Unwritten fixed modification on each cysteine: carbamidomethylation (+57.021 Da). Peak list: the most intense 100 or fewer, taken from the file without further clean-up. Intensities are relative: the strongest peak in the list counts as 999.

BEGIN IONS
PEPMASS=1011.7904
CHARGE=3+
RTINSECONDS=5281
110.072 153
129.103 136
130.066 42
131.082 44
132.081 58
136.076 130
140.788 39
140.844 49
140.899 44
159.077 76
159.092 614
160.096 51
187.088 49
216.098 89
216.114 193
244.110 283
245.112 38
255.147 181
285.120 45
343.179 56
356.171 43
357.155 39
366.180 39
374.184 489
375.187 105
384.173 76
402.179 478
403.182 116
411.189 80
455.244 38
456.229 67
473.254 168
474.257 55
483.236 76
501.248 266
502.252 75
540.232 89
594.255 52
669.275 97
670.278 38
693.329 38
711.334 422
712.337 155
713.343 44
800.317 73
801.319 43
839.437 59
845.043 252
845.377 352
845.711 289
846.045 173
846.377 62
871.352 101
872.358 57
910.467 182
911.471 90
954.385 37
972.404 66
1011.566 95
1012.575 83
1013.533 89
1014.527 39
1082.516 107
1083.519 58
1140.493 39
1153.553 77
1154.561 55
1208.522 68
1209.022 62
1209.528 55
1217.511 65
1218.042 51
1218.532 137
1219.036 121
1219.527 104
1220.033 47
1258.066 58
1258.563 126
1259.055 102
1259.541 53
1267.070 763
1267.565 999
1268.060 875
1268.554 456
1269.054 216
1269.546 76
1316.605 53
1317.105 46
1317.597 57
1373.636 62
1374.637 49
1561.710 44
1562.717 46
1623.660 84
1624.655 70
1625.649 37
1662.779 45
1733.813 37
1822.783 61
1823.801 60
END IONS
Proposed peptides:
- SAGWVPPSEEEMATSTGYAGDAKPTEEHV: secure, 99%
PTMs: none
Monoisotopic mass: 3032.3346 Da
Intensity explained: 74%
Protein match: Hgt8p (HGT8, A0A1D8PG82)
Position in protein: 522-550
Organism: Candida albicans
Measured neutral mass: 3032.349 Da
Peak annotations: 1267.565 -> y24++ 13C; 1268.060 -> y24++ 13C2; 1267.070 -> y24++; 159.092 -> imm(W); 374.184 -> a4; 402.179 -> b4; 1268.554 -> y24++ 13C3; 711.334 -> y6; 244.110 -> int. GW; 501.248 -> b5; 216.114 -> int. GW-CO; 910.467 -> y8; 255.147 -> y2; 473.254 -> a5; 712.337 -> y6 13C; 110.072 -> imm(H); 1218.532 -> y23++; 136.076 -> imm(Y); 1258.563 -> y24-NH3++; 1219.036 -> y23++ 13C; 403.182 -> b4 13C; 1082.516 -> y10; 375.187 -> a4 13C; 1219.527 -> y23++ 13C2; 1259.055 -> y24-NH3++ 13C; 669.275 -> int. PPSEEE; 911.471 -> y8 13C; 540.232 -> int. PPSEE; 216.098 -> b3; 411.189 -> int. PPSE; 1153.553 -> y11; 384.173 -> b4-H2O; 483.236 -> b5-H2O; 159.077 -> b2; 502.252 -> b5 13C; 1373.636 -> y13; 839.437 -> y7; 1083.519 -> y10 13C; 1258.066 -> y24-H2O++; 1317.597 -> y12 13C; 343.179 -> int. GWV; 1154.561 -> y11 13C; 474.257 -> a5 13C; 1316.605 -> y12; 594.255 -> int. PTEEH; 160.096 -> imm(W) 13C; 1374.637 -> y13 13C; 1220.033 -> y23++ 13C3; 1562.717 -> y15 13C; 1662.779 -> y16; 713.343 -> y6 13C2; 131.082 -> a2; 1561.710 -> y15; 356.171 -> y6++; 366.180 -> y3-H2O; 670.278 -> int. PPSEEE 13C; 245.112 -> int. GW 13C; 693.329 -> y6-H2O; 1733.813 -> y17

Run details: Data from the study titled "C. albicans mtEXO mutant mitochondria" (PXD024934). Taxon: Candida albicans. Conditions of this sample: material: isolated mitochondria; extract: FASP trypsin digest. Digestion of the proteins employed trypsin. Data were collected with HCD fragmentation on LTQ Orbitrap Elite.